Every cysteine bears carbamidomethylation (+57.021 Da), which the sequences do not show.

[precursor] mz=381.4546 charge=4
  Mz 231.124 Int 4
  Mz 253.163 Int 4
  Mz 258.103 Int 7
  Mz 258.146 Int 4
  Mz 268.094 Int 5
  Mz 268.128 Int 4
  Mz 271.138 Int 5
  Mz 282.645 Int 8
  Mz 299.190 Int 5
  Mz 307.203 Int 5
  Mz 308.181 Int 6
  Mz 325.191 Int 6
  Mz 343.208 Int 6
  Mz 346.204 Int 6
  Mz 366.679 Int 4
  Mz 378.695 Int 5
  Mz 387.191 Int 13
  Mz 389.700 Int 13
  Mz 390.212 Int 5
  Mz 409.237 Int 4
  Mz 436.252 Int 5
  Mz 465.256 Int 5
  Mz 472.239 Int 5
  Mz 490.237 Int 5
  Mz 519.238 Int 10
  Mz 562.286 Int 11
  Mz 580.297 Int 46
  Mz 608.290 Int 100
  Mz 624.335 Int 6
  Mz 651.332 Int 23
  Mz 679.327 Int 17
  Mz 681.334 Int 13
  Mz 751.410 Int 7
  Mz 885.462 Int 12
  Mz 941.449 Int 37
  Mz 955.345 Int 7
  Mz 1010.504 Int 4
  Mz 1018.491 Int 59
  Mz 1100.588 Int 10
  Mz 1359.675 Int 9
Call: DRAQHAVILDQEK, 0.90
Mods: none | Matched intensity: 48% | Cleavages seen: 5 of 12 | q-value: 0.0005 | Observed mass: 1521.789 Da
Identified fragments:
519.238	y4
608.290	b5
679.327	b6
389.700	b7(2+)
624.335	b11(2+)
258.146	y2-H2O
387.191	y3-NH3
1359.675	b12-NH3
580.297	a5
651.332	a6

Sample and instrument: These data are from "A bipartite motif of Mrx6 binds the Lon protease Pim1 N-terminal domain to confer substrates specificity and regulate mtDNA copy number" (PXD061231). Sample source (organism): Saccharomyces cerevisiae. Recorded for this sample: material: mitochondria. The enzyme used for digestion was trypsin. The instrument was impact II. Charge deconvolution was applied to those fragments whose charge was readable.